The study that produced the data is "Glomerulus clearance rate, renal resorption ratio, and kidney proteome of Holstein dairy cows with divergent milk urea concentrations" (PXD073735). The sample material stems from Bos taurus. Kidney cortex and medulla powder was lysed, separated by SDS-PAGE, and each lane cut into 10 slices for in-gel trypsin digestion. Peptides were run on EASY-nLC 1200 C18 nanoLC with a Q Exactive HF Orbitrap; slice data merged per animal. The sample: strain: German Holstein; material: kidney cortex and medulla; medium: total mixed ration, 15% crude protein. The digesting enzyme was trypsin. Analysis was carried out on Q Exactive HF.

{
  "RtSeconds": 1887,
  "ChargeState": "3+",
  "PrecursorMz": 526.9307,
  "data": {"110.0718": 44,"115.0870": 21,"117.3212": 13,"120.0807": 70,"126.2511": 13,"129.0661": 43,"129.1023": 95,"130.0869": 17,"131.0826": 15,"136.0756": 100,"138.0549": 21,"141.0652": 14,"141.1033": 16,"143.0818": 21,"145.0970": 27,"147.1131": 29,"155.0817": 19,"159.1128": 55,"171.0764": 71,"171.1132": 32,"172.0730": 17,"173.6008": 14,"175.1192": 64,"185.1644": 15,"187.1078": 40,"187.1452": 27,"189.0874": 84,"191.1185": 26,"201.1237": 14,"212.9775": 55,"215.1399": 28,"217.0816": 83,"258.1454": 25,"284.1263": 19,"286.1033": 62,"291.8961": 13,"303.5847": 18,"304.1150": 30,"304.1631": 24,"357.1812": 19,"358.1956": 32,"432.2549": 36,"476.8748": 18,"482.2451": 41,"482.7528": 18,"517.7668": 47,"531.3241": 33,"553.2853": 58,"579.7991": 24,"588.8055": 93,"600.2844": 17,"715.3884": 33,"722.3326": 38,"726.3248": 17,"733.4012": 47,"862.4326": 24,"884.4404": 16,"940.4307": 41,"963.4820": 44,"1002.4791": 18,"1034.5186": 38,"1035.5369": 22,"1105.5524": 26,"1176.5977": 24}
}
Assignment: TDSVAAATEW[Oxidation]VKER (0.90)
Modifications: oxidation on W10
Error: +1.1 ppm
Intensity explained: 51%
Backbone bonds with an ion: 12 of 13
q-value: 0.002
Protein: Retinol dehydrogenase 16 (all-trans) (RDH16, A0A3Q1N166)
Organism: Bos taurus
Precursor neutral mass: 1577.770 Da
Peak labels: int(AA-CO) (115.0870), int(AA) (143.0818), int(SV-CO) (159.1128), int(VA) (171.1132), y1 (175.1192), int(SV) (187.1078), a2 (189.0874), b2 (217.0816), int(KE) (258.1454), b3-H2O (286.1033), b3 (304.1150), y2 (304.1631), y5-H2O^2+ (358.1956), y3 (432.2549), y7^2+ (482.2451), y8^2+ (517.7668), y4 (531.3241), y9^2+ (553.2853), y10-H2O^2+ (579.7991), y10^2+ (588.8055), y5-H2O (715.3884), y5 (733.4012), y6 (862.4326), y7 (963.4820), y8 (1034.5186), y9 (1105.5524), y10 (1176.5977)